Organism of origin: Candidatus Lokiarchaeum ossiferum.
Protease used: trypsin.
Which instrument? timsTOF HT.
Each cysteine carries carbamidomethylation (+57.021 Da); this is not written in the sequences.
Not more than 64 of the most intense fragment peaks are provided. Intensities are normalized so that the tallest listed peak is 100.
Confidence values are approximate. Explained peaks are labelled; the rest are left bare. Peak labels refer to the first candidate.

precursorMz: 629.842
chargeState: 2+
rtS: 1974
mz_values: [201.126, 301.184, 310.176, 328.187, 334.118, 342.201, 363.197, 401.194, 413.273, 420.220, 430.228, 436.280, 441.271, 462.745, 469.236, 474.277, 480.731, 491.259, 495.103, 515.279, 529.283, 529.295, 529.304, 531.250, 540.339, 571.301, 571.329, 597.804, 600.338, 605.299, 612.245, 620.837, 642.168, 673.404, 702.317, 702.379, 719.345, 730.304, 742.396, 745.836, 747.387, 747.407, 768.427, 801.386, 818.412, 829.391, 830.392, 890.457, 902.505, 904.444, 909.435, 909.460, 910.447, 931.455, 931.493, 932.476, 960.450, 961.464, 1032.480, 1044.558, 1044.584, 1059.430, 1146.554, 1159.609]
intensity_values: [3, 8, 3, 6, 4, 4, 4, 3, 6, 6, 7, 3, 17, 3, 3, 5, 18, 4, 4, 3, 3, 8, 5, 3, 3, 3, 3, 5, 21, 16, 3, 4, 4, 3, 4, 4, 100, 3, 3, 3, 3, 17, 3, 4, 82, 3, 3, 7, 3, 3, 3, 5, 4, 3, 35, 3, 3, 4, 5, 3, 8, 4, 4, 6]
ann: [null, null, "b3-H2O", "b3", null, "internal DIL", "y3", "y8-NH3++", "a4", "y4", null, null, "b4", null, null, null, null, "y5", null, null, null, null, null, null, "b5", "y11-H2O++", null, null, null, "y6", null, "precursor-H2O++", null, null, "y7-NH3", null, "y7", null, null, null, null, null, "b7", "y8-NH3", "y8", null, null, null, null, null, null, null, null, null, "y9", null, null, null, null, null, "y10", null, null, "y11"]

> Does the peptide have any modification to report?
Negative.

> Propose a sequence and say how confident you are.
VDILVNNAGTSR [high]

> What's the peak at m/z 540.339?
m/z: 540.339 | Ion: b5 | Description: the first 5 residues (VDILV), charge 1+